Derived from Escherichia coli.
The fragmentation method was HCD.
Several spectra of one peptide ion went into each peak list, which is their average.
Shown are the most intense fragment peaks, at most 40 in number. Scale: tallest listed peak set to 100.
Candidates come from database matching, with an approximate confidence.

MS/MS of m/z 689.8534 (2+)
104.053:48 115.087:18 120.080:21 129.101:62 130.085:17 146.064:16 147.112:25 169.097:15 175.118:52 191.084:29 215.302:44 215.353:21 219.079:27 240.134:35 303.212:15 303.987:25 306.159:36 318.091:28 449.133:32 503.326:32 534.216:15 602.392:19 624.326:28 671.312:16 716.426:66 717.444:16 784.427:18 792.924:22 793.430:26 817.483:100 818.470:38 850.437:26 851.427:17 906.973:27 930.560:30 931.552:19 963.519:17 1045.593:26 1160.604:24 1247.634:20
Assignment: MSDDLTNVTVKR
Estimated probability: 0.99
Chemical formula: C56H99N17O21S
Monoisotopic mass: 1377.6922 Da
Intensity explained: 51%
Species: Escherichia coli
Order not fixed by the main ion series: T9-V10
Assigned peaks: 175.118 = y1+ | 303.212 = y2+ | 503.326 = y4+ | 602.392 = y5+ | 716.426 = y6+ | 817.483 = y7+ | 930.560 = y8+ | 1045.593 = y9+ | 1160.604 = y10+ | 1247.634 = y11+ | 624.326 = y11++ | 219.079 = b2+ | 449.133 = b4+ | 191.084 = a2+ | 318.091 = int SDD | 104.053 = immonium M | 931.552 = y8+ iso1